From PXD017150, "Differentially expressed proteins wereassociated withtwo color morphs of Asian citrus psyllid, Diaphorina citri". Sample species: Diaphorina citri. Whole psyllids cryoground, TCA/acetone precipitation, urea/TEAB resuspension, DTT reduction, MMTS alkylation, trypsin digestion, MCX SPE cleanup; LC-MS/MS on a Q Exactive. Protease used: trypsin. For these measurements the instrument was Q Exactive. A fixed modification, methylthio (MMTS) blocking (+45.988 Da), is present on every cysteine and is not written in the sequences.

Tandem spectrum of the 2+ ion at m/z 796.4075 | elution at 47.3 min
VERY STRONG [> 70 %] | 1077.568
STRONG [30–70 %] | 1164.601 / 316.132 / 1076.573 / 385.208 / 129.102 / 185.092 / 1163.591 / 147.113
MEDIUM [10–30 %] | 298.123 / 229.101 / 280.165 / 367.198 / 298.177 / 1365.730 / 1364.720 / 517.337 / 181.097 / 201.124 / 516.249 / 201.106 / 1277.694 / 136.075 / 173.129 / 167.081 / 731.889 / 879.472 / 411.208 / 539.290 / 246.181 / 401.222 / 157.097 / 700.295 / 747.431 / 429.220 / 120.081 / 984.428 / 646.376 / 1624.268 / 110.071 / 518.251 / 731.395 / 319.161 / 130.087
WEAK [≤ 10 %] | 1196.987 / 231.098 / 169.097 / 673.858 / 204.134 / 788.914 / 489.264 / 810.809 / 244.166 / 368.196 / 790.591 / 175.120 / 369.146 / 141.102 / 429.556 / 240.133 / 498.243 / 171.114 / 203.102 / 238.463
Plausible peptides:
1. MPSLSPTMTEGTIVK (confidence 0.99)
Matched intensity: 44%
Neutral mass: 1590.800 Da
Explained peaks:
b3: 316.132
y10: 1076.573
internal PSLS: 385.208
y1-H2O: 129.102
y11: 1163.591
y1: 147.113
b3-H2O: 298.123
b2: 229.101
internal PSL-H2O: 280.165
internal PSL: 298.177
y5: 517.337
b5: 516.249
a2: 201.106
b4-H2O: 411.208
y2: 246.181
a4: 401.222
y7: 747.431
b4: 429.220
y6: 646.376
y1-NH3: 130.087
y13-NH3(2+): 673.858
b5-H2O: 498.243